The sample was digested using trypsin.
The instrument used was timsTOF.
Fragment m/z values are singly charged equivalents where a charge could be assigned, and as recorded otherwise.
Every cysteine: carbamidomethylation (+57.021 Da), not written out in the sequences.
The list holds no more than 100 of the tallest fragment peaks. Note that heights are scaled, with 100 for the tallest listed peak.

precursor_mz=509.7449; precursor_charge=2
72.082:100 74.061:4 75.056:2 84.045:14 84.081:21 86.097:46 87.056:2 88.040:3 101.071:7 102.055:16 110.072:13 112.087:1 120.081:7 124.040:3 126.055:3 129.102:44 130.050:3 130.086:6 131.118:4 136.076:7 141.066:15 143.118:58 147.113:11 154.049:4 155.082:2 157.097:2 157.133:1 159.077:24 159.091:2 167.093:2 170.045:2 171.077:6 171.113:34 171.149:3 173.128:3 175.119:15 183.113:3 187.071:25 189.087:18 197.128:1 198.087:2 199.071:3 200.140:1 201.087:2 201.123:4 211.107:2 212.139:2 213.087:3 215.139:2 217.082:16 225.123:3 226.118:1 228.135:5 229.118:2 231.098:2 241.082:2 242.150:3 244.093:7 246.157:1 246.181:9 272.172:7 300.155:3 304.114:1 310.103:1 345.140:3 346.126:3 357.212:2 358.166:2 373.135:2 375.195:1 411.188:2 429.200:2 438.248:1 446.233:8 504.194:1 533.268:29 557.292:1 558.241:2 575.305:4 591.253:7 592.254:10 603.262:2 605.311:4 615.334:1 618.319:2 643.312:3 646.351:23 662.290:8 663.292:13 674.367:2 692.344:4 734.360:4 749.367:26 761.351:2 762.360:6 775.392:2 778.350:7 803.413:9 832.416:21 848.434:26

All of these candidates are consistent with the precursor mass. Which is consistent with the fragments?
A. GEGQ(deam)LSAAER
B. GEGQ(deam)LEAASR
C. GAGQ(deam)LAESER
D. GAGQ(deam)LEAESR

Option: A; peptide: GEGQ(deam)LSAAER. b and y ion matches: 10 for A, 8 for B, 1 for C and 1 for D.

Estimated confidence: very strong
Peak labels:
- immonium E-H2O, 84.05
- immonium L/I, 86.10
- immonium E, 102.06
- immonium R-NH3, 112.09
- a(2), 159.08
- y(1), 175.12
- b(2), 187.07
- b(3), 244.09
- internal-GQ(deam)L, 300.16
- a(4), 345.14
- b(4), 373.14
- y(3), 375.20
- internal-EGQ(deam)L, 429.20
- y(4), 446.23
- y(5), 533.27
- y(6), 646.35
- y(7), 775.39
- y(8), 832.42